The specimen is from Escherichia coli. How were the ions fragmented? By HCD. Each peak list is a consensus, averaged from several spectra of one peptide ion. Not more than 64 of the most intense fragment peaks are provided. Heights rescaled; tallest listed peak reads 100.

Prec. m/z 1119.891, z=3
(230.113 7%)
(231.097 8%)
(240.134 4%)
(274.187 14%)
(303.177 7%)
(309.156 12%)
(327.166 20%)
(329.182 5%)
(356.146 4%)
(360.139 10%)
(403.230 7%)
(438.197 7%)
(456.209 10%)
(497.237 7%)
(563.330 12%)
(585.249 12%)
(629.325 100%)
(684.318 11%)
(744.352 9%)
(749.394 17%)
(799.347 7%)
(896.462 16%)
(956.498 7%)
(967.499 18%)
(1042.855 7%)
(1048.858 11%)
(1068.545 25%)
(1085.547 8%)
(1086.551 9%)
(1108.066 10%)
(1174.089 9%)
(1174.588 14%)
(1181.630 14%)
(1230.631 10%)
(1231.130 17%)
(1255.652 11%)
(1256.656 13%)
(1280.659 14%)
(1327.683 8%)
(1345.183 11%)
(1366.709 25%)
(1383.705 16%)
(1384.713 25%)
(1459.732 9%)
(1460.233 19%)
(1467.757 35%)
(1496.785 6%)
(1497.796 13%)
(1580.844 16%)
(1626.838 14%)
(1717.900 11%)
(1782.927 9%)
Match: VDPQTEEVIDQGTLDHLTGQLTAFGEFIQR (99%)
Modifications: none; Share of listed intensity explained: 51%; Backbone bonds with an ion: 15 of 29; Stretches of unproven order: V1-Q4, T5-E7, D10-D15, G19-Q20, G25-E26, F27-I28, Q29-R30
What each peak is: 303.18 (y2), 309.16 (internal-PQT-H2O), 327.17 (internal-PQT), 360.14 (internal-TEE), 456.21 (internal-PQTE), 563.33 (y4), 585.25 (internal-PQTEE), 684.32 (internal-PQTEEV), 749.39 (y6), 799.35 (b7), 896.46 (y7), 967.50 (y8), 1068.55 (y9), 1108.07 (y20-NH3++), 1174.09 (y21++), 1174.59 (y21++ 13C), 1181.63 (y10), 1230.63 (y22++), 1231.13 (y22++ 13C), 1366.71 (y12), 1459.73 (y26++), 1460.23 (y26++ 13C), 1467.76 (y13), 1580.84 (y14), 1717.90 (y15)